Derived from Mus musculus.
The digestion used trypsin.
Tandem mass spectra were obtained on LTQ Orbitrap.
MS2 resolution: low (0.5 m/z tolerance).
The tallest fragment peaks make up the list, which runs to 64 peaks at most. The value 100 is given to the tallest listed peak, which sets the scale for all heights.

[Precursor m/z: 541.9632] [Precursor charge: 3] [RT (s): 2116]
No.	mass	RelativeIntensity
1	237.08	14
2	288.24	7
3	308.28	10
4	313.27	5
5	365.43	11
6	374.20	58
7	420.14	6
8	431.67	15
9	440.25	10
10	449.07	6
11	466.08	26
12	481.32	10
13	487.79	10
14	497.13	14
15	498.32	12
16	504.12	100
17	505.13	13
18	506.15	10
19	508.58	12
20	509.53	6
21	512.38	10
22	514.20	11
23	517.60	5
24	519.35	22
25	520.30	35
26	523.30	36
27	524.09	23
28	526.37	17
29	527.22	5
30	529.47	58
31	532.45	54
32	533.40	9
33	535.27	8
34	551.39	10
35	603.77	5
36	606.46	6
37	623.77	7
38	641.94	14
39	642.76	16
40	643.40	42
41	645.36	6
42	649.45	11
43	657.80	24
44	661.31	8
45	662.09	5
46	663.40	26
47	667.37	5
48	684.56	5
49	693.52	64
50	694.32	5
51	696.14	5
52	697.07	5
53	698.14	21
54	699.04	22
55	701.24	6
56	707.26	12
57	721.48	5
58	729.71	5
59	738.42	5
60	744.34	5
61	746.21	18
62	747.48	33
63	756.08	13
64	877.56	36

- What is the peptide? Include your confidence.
  LPQPVQVDPVTHC[Carbamidomethyl]K[Label:13C(6)]
How sure: 90%

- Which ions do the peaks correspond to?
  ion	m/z
y2	313.27
y6(2+)	374.20
y7(2+)	431.67
y8(2+)	481.32
b9(2+)	487.79
b5	535.27
y4	551.39
y11(2+)	643.40
b6-18	645.36
b6	663.40
y6	747.48
y13(2+)	756.08
b8	877.56

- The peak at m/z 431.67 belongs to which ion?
  The m/z 431.67 peak is y7(2+), meaning the last 7 residues (DPVTHCK), charge 2+.